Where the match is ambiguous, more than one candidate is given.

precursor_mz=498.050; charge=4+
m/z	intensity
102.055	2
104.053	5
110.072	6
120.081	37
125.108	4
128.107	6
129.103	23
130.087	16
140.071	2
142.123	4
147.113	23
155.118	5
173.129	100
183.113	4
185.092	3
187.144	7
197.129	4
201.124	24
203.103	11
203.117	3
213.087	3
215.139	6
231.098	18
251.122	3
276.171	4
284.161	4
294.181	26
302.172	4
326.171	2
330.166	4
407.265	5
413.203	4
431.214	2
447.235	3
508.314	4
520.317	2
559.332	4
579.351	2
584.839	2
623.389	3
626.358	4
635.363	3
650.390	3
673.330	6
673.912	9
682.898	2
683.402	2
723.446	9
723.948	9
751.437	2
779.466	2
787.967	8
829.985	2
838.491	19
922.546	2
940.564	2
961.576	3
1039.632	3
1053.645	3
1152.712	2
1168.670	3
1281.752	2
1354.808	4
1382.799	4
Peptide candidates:
1. LSITEVTKRPLTAATLFK, probability 99%
PTMs: none; Calculated monoisotopic mass: 1988.1670 Da; Explained intensity: 80%; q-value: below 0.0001; Measured neutral mass: 1988.171 Da
Assignments: 102.055 -> imm(E) | 120.081 -> imm(F) | 129.103 -> y(1)-H2O+ | 130.087 -> y(1)-NH3+ | 147.113 -> y(1)+ | 173.129 -> a(2)+ | 183.113 -> b(2)-H2O+ | 187.144 -> internal IT-CO | 197.129 -> internal IT-H2O | 201.124 -> b(2)+ | 203.103 -> internal TE-CO | 213.087 -> internal TE-H2O | 215.139 -> internal IT | 231.098 -> internal TE | 276.171 -> y(2)-H2O+ | 284.161 -> internal SIT-H2O | 294.181 -> y(2)+ | 302.172 -> internal SIT | 330.166 -> internal TEV | 407.265 -> y(3)+ | 431.214 -> internal SITE | 508.314 -> y(4)+ | 579.351 -> y(5)+ | 623.389 -> y(11)++ | 650.390 -> y(6)+ | 673.912 -> y(12)++ | 723.446 -> y(13)++ | 723.948 -> y(13)++ M+1 | 751.437 -> y(7)+ | 787.967 -> y(14)++ | 829.985 -> y(15)-NH3++ | 838.491 -> y(15)++ | 961.576 -> y(9)+

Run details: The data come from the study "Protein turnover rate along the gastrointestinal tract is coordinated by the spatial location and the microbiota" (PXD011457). The sample was taken from Mus musculus. Recorded for this sample: fraction: SAX fraction pH 3. Protease for the digest: trypsin. Precursor fragmentation: HCD.